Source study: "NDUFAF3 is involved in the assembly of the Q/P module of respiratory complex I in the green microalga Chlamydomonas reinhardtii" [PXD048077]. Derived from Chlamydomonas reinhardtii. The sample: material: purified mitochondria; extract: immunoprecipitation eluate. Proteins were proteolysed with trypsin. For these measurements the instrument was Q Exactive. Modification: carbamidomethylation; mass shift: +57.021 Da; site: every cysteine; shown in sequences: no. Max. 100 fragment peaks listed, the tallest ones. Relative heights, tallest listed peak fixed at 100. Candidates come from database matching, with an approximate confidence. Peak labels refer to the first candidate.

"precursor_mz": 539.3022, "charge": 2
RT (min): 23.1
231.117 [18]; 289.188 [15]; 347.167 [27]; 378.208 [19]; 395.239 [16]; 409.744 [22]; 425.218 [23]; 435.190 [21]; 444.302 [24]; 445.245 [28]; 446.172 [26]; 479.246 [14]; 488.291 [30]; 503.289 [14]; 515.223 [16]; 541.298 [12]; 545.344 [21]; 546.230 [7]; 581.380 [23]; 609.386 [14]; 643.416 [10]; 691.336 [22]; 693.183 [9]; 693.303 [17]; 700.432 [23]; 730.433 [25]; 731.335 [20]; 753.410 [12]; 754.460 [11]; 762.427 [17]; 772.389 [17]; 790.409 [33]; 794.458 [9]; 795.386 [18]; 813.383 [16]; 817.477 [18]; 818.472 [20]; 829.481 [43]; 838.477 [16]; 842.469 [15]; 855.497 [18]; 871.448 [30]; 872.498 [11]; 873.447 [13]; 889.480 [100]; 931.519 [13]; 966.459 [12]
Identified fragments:
- 231.117: b2-H2O
- 435.190: b4
- 445.245: b8(2+)
- 546.230: b5-NH3
- 643.416: y6
- 691.336: b6
- 700.432: y7
- 772.389: b7-H2O
- 790.409: b7
- 829.481: y8
- 889.480: b8
Putative peptide: FTEGQKVVIG - 99%
Theoretical neutral mass: 1076.5866 Da; Cleavages seen: 6 of 9; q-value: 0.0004; Measured neutral mass: 1076.590 Da; Stretches of unproven order: F1-T2, Q5-K6, I9-G10